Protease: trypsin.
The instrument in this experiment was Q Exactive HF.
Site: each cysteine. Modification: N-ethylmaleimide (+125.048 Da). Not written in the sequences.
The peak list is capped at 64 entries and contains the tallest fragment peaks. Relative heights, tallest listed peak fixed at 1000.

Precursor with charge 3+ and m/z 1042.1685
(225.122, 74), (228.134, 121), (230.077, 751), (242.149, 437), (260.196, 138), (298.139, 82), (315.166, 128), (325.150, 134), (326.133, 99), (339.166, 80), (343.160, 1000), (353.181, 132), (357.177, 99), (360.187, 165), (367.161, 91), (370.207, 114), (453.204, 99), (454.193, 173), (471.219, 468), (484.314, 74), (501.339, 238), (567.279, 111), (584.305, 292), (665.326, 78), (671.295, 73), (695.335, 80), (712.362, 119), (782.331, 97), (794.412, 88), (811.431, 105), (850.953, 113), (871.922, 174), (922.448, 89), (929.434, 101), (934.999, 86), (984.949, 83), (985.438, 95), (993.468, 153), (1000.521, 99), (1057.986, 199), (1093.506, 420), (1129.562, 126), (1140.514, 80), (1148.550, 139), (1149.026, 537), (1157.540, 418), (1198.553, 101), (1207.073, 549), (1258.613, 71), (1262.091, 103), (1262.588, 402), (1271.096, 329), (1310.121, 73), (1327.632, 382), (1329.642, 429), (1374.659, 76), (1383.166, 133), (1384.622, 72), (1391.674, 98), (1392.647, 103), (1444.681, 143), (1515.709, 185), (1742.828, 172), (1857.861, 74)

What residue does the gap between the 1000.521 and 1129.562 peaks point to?
Gap: 129.041 | Match: glutamate (E) | Residue mass: 129.043

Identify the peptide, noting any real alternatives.
1. NDLQLQVQAEQDNLADAEERCDQLIK 99%

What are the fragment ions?
228.134 internal QV, 230.077 b2, 242.149 internal LQ, 260.196 y2, 315.166 a3, 325.150 b3-H2O, 326.133 b3-NH3, 343.160 b3, 357.177 internal DLQ, 370.207 internal QLQ, 453.204 b4-H2O, 454.193 b4-NH3, 471.219 b4, 484.314 y4-NH3, 501.339 y4, 567.279 b5-NH3, 584.305 b5, 665.326 y10++, 695.335 b6-NH3, 712.362 b6, 794.412 b7-NH3, 811.431 b7, 871.922 y14++, 929.434 y15++, 984.949 y16-NH3++, 993.468 y16++, 1000.521 y7, 1057.986 y17++, 1093.506 y18++, 1129.562 y8, 1149.026 y19-NH3++, 1157.540 y19++, 1198.553 y20-NH3++, 1207.073 y20++, 1258.613 y9, 1262.091 y21-H2O++, 1262.588 y21-NH3++, 1271.096 y21++, 1327.632 y22++, 1329.642 y10, 1383.166 y23-NH3++, 1391.674 y23++, 1444.681 y11, 1515.709 y12, 1742.828 y14, 1857.861 y15

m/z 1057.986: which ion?
At m/z 1057.986: y17++, corresponding to the last 17 residues (EQDNLADAEERCDQLIK), charge 2+.